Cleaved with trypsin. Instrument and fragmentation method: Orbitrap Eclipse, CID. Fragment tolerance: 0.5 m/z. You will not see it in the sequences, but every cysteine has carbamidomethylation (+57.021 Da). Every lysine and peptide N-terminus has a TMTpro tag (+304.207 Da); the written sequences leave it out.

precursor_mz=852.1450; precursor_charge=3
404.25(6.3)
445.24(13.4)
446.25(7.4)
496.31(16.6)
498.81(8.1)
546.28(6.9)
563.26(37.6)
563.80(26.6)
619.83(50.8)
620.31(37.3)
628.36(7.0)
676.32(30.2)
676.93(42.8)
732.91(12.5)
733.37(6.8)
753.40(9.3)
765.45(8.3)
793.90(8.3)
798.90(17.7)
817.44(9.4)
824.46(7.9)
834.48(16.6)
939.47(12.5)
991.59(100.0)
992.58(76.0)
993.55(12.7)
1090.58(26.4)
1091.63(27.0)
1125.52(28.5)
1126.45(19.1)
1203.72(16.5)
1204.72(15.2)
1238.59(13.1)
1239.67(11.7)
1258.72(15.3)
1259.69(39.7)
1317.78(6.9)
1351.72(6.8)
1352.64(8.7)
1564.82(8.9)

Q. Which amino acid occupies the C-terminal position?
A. That is arginine (R).

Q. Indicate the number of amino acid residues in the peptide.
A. It has 21 residues.

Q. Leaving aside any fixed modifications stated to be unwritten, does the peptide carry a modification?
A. Negative.

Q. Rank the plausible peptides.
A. VFSDADGELLIVPEHGGLLLR [0.99]

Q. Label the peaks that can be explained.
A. 404.25 b1; 496.31 y4-H2O or y9²⁺; 498.81 b7²⁺; 546.28 y10²⁺; 563.26 b8²⁺; 619.83 b9²⁺; 628.36 y6; 676.32 b10²⁺; 732.91 b11²⁺; 753.40 b4; 765.45 y7; 824.46 b5; 939.47 b6; 991.59 y9; 1090.58 y10; 1125.52 b8; 1126.45 b8 isotope; 1203.72 y11; 1204.72 y11 isotope; 1238.59 b9; 1239.67 b9 isotope; 1351.72 b10